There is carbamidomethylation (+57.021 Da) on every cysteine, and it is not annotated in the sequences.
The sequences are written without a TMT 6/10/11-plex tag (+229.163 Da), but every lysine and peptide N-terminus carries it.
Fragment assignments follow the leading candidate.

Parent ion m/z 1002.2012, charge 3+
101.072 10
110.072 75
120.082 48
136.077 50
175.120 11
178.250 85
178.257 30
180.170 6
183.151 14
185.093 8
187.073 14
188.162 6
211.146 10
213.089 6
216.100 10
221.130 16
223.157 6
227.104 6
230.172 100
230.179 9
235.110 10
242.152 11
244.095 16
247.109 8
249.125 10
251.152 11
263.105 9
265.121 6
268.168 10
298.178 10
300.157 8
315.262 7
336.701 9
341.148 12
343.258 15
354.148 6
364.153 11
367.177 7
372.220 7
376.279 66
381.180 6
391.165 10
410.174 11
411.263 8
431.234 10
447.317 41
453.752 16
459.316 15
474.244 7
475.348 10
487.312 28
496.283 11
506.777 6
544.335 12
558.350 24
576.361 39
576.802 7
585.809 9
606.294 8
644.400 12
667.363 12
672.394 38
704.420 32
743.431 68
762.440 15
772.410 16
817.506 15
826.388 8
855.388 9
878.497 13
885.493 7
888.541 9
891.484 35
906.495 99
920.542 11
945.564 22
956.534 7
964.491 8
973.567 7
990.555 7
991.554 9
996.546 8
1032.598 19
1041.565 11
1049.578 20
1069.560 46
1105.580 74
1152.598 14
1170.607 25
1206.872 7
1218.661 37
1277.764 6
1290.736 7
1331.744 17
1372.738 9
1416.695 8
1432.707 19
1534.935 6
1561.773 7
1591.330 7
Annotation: y1+ +K = 376.279 | y2+ +A = 447.317 | y3+ +E = 576.361 | y4+ +Q = 704.420 | y5+ +L = 817.506 | y6+ +A = 888.541 | y7+ +G = 945.564 | y8+ +S = 1032.598 | y10+ +GE = 1218.661 | y11+ +I = 1331.744 | b1+ +I = 343.258 | b3+ +SN = 544.335 | b4+ +Q = 672.394 | b5+ +A = 743.431 | b6+ +Y = 906.495 | b7+ +Y = 1069.560 | b8+ +T = 1170.607 | b10+ +FD = 1432.707 | y3-H2O+ = 558.350 | b8-H2O+ = 1152.598 | a1+ = 315.262 | a4+ = 644.400 | a6+ = 878.497 | a7+ = 1041.565 | GE internal = 187.073 | SGA internal = 216.100 | TF-CO internal = 221.130 | AY internal = 235.110 | QI internal = 242.152 | DQ internal = 244.095 | YT-H2O internal = 247.109 | TF internal = 249.125 | FD internal = 263.105 | YT internal = 265.121 | IGE internal = 300.157 | TFD internal = 364.153 | FDQ internal = 391.165 | Imm-Q = 101.072 | Imm-F = 120.082 | Imm-Y = 136.077 | tag ion = 230.172
Rank 1: ISNQAYYTFDQIIGESGALQEAK 99%
Modified residues: only the fixed ones; Chemical formula: C129[13C]8H212N30[15N]2O43; Explained intensity: 57%; Bonds covered: 18 of 22; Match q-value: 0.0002; Protein's organism: Desulfitobacterium hafniense

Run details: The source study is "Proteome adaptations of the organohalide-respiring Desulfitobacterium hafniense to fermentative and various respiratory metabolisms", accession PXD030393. This sample is of Desulfitobacterium hafniense DCB-2 origin. Digestion was done with trypsin. The measurements used Orbitrap Fusion Lumos as the mass spectrometer and HCD for fragmentation.